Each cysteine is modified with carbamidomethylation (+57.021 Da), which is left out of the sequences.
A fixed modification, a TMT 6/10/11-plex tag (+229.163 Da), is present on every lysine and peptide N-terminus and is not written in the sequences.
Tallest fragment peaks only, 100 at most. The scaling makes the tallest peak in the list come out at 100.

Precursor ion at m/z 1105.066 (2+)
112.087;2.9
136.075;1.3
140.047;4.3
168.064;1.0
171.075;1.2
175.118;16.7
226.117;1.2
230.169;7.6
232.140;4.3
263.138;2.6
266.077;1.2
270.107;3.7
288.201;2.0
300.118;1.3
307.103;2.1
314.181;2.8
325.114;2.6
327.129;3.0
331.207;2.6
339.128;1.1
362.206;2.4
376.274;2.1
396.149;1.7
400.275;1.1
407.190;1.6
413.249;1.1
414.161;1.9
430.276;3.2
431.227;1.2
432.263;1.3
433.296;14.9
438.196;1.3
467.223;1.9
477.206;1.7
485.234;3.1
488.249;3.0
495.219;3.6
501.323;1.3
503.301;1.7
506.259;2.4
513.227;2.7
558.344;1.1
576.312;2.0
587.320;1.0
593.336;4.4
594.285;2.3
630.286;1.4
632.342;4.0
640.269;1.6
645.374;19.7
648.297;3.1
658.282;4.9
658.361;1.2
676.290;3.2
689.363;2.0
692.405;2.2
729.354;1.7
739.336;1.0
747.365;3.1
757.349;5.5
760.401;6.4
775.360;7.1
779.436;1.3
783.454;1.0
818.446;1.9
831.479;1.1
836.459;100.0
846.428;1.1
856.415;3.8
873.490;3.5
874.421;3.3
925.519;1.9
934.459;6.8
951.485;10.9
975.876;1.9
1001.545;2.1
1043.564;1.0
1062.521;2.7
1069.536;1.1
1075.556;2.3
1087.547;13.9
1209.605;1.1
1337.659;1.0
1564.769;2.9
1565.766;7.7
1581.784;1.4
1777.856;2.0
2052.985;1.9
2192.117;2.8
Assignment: TTAEGAIQFTEADPDGK
P(correct): 0.90
Other candidates: none in contention
Calculated monoisotopic mass: 2208.1316 Da
Bond coverage: 10 of 16
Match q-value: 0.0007
Protein: Lamin (NEMVEDRAFT_v1g170348, A7SGD1)
Protein positions: 438-454
Protein's organism: Nematostella vectensis
Neutral mass: 2208.117 Da
Order not shown by the fragments: T1-T2, F9-D13, P14-D15
Peak identities: y1 376.27 | y2 433.30 | y4 645.37 | b2 432.26 | b3 503.30 | b4 632.34 | b5 689.36 | b6 760.40 | b7 873.49 | b8 1001.55 | b13 1564.77 | intact tag 230.17

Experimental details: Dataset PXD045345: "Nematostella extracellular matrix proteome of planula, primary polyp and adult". Sample origin: Nematostella vectensis. Proteolysis: trypsin. Instrument for these spectra: Q Exactive.